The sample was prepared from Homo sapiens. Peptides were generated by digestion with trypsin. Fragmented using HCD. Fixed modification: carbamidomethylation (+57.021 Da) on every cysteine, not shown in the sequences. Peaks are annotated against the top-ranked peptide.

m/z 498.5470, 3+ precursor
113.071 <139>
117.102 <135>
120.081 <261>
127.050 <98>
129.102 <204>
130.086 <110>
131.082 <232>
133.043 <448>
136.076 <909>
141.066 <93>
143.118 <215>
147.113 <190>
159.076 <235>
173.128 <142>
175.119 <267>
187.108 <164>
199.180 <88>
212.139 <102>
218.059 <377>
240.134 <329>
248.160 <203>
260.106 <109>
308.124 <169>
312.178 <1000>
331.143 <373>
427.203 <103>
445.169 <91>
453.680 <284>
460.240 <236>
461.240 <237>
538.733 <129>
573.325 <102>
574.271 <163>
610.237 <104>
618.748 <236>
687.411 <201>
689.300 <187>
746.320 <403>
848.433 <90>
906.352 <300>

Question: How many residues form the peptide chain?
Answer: 13 residues.

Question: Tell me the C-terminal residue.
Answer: Arginine, symbol R.

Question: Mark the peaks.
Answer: y(1) +R at 175.119, y(2) +H at 312.178, y(3) +D at 427.203, y(4) +F at 574.271, y(5) +N[Deamidated] at 689.300, y(6) +G at 746.320, y(7) +C at 906.352, y(7)++ at 453.680, y(9)++ +GL at 538.733, y(10)++ +C at 618.748, b(2) +GT at 159.076, y(7)-NH3++ at 445.169, y(10)-NH3++ at 610.237, b(2)-H2O at 141.066, b(3)-H2O at 240.134, a(2) at 131.082, internal-CG at 218.059, internal-VC at 260.106, internal-CGL at 331.143, F immonium at 120.081, C(cam) immonium at 133.043

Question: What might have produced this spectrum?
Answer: GTVCGLCGN[Deamidated]FDHR
Assignment confidence: almost certain, 99%

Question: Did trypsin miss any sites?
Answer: None were missed.

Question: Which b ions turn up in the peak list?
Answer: b2.

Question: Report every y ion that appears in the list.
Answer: y1, y2, y3, y4, y5, y6, y7, y9 and y10.